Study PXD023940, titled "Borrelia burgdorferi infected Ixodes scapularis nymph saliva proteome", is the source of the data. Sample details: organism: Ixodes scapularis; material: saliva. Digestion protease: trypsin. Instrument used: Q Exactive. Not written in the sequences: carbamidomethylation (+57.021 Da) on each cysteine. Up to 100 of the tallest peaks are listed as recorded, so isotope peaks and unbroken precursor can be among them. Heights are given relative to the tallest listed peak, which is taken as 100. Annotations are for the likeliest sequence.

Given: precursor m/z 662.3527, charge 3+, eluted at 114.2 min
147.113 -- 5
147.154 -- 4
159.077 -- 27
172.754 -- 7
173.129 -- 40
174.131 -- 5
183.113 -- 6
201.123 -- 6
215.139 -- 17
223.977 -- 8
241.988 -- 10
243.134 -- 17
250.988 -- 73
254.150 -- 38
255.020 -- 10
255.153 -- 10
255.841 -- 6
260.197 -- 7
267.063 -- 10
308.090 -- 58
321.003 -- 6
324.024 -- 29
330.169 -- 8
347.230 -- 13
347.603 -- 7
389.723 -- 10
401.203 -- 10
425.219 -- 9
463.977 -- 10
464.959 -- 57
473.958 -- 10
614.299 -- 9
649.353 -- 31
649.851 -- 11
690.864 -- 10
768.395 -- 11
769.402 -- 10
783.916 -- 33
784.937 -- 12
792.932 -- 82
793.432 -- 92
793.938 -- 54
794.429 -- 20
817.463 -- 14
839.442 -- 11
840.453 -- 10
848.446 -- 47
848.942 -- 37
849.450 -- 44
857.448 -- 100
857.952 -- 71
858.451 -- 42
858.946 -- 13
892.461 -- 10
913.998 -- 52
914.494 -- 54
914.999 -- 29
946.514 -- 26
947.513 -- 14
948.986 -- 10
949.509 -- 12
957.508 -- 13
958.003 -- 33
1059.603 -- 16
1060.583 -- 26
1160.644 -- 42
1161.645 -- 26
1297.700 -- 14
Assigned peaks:
147.113 → y1
260.197 → y2
347.230 → y3
817.463 → y7
946.514 → y8
1059.603 → y9
1160.644 → y10
1297.700 → y11
649.353 → y11 2+
792.932 → y14 2+
857.448 → y15 2+
913.998 → y16 2+
957.508 → y17 2+
159.077 → b2
401.203 → b4
783.916 → y14-H2O 2+
848.446 → y15-H2O 2+
948.986 → y17-NH3 2+
254.150 → b3-H2O
173.129 → int SL-CO
183.113 → int SL-H2O
201.123 → int SL
215.139 → int TL
243.134 → int LE
330.169 → int SLE
174.131 → int SL-CO 13C
255.153 → b3-H2O 13C
649.851 → y11 2+ 13C
793.432 → y14 2+ 13C
793.938 → y14 2+ 13C2
848.942 → y15-H2O 2+ 13C
849.450 → y15-H2O 2+ 13C2
857.952 → y15 2+ 13C
858.451 → y15 2+ 13C2
858.946 → y15 2+ 13C3
914.494 → y16 2+ 13C
914.999 → y16 2+ 13C2
947.513 → y8 13C
1161.645 → y10 13C
Top candidate: ASLESSLHTLEVEIESLK
Reliability: secure
Precursor error: -0.1 ppm | Bonds covered: 12 of 17 | Residues the ladder does not order: S5-L7, V12-E15